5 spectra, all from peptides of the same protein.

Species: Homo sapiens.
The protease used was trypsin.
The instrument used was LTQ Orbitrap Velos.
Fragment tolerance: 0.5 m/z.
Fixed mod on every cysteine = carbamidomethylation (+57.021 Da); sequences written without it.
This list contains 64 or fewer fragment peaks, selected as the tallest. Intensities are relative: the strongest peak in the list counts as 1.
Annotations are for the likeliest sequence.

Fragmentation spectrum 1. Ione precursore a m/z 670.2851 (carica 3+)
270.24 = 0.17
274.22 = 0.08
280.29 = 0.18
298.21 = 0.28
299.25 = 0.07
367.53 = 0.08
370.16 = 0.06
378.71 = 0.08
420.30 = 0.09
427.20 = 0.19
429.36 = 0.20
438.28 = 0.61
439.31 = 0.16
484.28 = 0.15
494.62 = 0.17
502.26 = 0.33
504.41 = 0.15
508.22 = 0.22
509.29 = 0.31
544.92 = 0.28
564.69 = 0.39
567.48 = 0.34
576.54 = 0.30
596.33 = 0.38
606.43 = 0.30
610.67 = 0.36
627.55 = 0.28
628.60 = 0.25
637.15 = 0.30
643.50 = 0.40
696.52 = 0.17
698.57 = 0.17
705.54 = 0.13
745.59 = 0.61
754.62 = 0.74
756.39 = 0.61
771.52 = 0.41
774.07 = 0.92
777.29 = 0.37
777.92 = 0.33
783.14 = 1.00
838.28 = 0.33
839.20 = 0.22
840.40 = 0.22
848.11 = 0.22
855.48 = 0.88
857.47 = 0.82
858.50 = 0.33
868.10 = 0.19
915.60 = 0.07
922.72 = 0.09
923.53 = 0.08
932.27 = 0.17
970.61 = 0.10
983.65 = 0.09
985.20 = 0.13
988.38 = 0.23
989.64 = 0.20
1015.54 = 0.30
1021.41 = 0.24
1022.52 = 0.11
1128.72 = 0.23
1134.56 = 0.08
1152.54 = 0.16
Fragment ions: 298.21 (b2-H2O), 378.71 (y6²⁺), 420.30 (y3-H2O), 427.20 (b3-H2O), 429.36 (y7²⁺), 438.28 (y3), 439.31 (y3 iso1), 484.28 (b4-H2O), 502.26 (b4), 509.29 (y4), 576.54 (y9²⁺), 596.33 (y5), 627.55 (b11²⁺), 698.57 (b12-H2O²⁺), 754.62 (y13²⁺), 756.39 (y6), 771.52 (b7), 783.14 (y14²⁺), 857.47 (y7), 858.50 (y7 iso1), 868.10 (b15²⁺), 988.38 (y8), 1021.41 (b9), 1022.52 (b9 iso1), 1134.56 (y9-NH3 or b10-H2O), 1152.54 (b10)
Top candidate: EWEGPATSYMTCSAYQK (confidence 99%)

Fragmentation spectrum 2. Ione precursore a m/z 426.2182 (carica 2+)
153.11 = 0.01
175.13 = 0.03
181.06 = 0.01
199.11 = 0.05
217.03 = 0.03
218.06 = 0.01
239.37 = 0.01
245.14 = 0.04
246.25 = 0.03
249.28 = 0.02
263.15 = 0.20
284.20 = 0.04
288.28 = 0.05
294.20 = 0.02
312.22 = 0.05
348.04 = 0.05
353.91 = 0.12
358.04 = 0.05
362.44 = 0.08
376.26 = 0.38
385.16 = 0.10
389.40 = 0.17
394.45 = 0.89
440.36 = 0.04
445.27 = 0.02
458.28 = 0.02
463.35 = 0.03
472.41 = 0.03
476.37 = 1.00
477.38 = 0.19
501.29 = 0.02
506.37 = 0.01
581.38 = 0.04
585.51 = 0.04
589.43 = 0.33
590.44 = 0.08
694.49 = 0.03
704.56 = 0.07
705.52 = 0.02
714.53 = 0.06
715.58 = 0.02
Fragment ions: 175.13 (y1), 245.14 (b2-H2O), 263.15 (b2), 288.28 (y2), 376.26 (b3), 389.40 (y3), 445.27 (b4-H2O), 458.28 (y4-H2O), 463.35 (b4), 476.37 (y4), 477.38 (y4 iso1), 589.43 (y5), 590.44 (y5 iso1), 704.56 (y6), 705.52 (y6 iso1)
Top candidate: M[Oxidation]DISTLR (confidence 99%)

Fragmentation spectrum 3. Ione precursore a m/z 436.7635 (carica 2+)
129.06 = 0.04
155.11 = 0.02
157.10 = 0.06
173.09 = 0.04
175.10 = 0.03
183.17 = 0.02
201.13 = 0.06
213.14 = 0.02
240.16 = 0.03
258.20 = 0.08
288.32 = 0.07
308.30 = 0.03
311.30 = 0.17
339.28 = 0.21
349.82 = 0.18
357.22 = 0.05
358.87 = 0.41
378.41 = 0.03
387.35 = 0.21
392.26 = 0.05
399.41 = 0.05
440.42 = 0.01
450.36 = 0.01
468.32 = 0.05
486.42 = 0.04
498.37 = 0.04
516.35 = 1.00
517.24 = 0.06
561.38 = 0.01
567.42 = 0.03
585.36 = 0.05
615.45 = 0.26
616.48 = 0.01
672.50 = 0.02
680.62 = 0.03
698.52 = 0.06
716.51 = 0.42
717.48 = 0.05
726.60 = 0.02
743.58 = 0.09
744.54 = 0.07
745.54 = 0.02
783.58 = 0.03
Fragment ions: 175.10 (y1), 240.16 (b3-H2O), 258.20 (b3), 288.32 (y2), 308.30 (y5²⁺), 339.28 (b4-H2O), 349.82 (y6-H2O²⁺), 357.22 (b4), 358.87 (y6²⁺), 387.35 (y3), 468.32 (b5-H2O), 486.42 (b5), 498.37 (y4-H2O), 516.35 (y4), 517.24 (y4 iso1), 567.42 (b6-H2O), 585.36 (b6), 615.45 (y5), 616.48 (y5 iso1), 716.51 (y6), 717.48 (y6 iso1)
Top candidate: GVTVEVIR (confidence 99%)

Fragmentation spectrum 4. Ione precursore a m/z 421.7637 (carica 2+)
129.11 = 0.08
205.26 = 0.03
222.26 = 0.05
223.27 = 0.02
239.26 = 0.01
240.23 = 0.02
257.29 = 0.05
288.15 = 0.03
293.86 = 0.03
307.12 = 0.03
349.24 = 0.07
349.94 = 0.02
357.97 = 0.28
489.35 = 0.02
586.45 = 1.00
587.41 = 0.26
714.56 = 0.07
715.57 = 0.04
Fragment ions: 239.26 (b2-H2O), 240.23 (b2-NH3), 257.29 (b2), 293.86 (y5²⁺), 357.97 (y6²⁺), 489.35 (y4), 586.45 (y5), 587.41 (y5 iso1), 714.56 (y6), 715.57 (y6 iso1)
Top candidate: KKPNLSR (confidence 95%)

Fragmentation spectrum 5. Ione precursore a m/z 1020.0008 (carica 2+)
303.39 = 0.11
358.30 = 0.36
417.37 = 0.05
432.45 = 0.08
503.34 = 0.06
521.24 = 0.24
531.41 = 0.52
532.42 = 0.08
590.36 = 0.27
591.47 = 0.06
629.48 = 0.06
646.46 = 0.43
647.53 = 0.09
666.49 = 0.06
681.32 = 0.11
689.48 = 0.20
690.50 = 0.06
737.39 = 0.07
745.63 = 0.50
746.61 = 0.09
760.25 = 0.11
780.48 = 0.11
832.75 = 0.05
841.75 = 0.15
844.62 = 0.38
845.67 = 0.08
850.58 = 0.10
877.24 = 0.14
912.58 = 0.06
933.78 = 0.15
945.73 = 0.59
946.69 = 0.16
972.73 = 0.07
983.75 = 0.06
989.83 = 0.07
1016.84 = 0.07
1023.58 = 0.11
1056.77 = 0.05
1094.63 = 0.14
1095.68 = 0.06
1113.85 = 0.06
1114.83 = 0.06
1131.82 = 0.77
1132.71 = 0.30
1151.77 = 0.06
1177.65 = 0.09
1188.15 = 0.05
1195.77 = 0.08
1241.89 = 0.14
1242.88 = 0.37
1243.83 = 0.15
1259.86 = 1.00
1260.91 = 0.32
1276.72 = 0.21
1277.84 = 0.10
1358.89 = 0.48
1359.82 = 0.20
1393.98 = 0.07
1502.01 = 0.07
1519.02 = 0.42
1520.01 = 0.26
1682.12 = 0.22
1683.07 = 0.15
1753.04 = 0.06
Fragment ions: 303.39 (y2), 358.30 (b3), 432.45 (y3), 503.34 (b4-H2O), 521.24 (b4), 531.41 (y4), 532.42 (y4 iso1), 629.48 (y5-NH3), 646.46 (y5), 647.53 (y5 iso1), 681.32 (b5), 745.63 (y6), 746.61 (y6 iso1), 760.25 (y13²⁺), 780.48 (b6), 832.75 (y14-H2O²⁺), 841.75 (y14²⁺), 844.62 (y7), 845.67 (y7 iso1), 877.24 (y15²⁺), 933.78 (y16²⁺), 945.73 (y8), 946.69 (y8 iso1), 1016.84 (y9), 1023.58 (b8), 1094.63 (b9), 1095.68 (b9 iso1), 1113.85 (y10-H2O), 1114.83 (y10-NH3), 1131.82 (y10), 1132.71 (y10 iso1), 1177.65 (b10-H2O), 1195.77 (b10), 1241.89 (y11-H2O), 1259.86 (y11), 1260.91 (y11 iso1), 1276.72 (b11-H2O), 1277.84 (b11-H2O iso1), 1358.89 (y12), 1359.82 (y12 iso1), 1393.98 (b12), 1502.01 (y13-NH3), 1519.02 (y13), 1520.01 (y13 iso1), 1682.12 (y14), 1683.07 (y14 iso1), 1753.04 (y15)
Top candidate: [Acetyl]-MLAYCVQDATVVDVEKR (confidence 99%)

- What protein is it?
  SH3 and PX domain-containing protein 2A (SH3PXD2A, Q5TCZ1).

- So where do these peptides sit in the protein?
  MLAYCVQDATVVDVEKR (1-17), GVTVEVIR (290-297), KKPNLSR (506-512), MDISTLR (773-779), EWEGPATSYMTCSAYQK (837-853).

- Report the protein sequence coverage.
  5% of the sequence (56 out of 1133 residues).